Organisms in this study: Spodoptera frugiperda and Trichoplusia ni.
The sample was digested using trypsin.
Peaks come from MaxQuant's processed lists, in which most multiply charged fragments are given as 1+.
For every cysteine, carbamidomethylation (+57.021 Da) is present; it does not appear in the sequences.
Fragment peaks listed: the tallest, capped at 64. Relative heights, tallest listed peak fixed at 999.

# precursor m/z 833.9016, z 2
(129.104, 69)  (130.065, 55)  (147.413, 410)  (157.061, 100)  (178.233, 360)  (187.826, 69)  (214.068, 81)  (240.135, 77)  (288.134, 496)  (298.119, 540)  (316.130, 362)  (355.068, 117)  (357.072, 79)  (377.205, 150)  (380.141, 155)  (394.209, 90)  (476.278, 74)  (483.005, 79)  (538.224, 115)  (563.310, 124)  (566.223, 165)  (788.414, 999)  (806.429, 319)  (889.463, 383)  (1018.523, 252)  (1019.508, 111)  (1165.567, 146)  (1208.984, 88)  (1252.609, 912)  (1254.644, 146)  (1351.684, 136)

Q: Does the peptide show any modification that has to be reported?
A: Negative.

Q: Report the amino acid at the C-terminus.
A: K, that is, lysine.

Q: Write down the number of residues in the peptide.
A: 14 residues.

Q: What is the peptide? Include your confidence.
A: EWVSFETPQSVTEK
Confidence: 99%

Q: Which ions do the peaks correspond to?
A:
377.205: y(3)
476.278: y(4)
563.310: y(5)
788.414: y(7)
889.463: y(8)
1018.523: y(9)
1165.567: y(10)
1252.609: y(11)
1351.684: y(12)
316.130: b(2)
129.104: y(1)-H2O
298.119: b(2)-H2O
288.134: a(2)

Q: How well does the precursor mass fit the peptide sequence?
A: Theory gives m/z 833.9016; the error is then 0.0 ppm.